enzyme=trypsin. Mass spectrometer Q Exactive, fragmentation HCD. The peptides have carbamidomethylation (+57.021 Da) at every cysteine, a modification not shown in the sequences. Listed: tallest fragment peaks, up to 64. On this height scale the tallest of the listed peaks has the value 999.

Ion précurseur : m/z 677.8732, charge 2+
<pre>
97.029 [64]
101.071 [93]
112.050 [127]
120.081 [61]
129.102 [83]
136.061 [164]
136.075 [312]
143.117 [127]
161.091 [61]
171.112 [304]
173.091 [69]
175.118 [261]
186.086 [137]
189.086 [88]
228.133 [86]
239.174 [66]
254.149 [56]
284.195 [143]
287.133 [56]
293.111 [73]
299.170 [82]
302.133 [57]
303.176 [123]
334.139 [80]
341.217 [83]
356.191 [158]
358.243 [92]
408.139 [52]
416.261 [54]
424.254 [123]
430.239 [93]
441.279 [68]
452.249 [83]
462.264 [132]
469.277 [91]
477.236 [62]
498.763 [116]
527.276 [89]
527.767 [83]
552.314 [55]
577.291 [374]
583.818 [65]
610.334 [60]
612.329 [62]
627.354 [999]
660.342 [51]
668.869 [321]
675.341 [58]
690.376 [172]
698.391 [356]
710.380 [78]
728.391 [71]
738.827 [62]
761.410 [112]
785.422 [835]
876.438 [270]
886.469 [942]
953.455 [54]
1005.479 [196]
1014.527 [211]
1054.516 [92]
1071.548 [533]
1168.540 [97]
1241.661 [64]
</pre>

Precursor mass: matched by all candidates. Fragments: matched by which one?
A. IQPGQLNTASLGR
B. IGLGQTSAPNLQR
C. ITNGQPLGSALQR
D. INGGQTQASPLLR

B
Matching the b and y ions to the spectrum gives 2 for A, 15 for B, 4 for C and 3 for D.

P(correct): 99%
Fragment ions: y5 = 627.354 | y8 = 886.469 | y7 = 785.422 | y10 = 1071.548 | y6 = 698.391 | precursor-H2O++ = 668.869 | b2 = 171.112 | y1 = 175.118 | y9 = 1014.527 | NLQ internal = 356.191 | b3 = 284.195 | GQ internal = 186.086 | a2 = 143.117 | y2 = 303.176 | y9-H2O++ = 498.763 | imm Q = 101.071 | y10-NH3 = 1054.516 | b5 = 469.277 | y10-H2O++ = 527.276 | TS internal = 189.086 | NL internal = 228.133 | y10-NH3++ = 527.767 | b5-NH3 = 452.249 | b4 = 341.217 | LGQ internal = 299.170 | b8-H2O = 710.380 | b8 = 728.391 | a5 = 441.279 | y11-H2O++ = 583.818 | y12 = 1241.661 | y12-H2O++ = 612.329 | TS-CO internal = 161.091 | y5-NH3 = 610.334 | GQT internal = 287.133 | b6-H2O = 552.314 | y3 = 416.261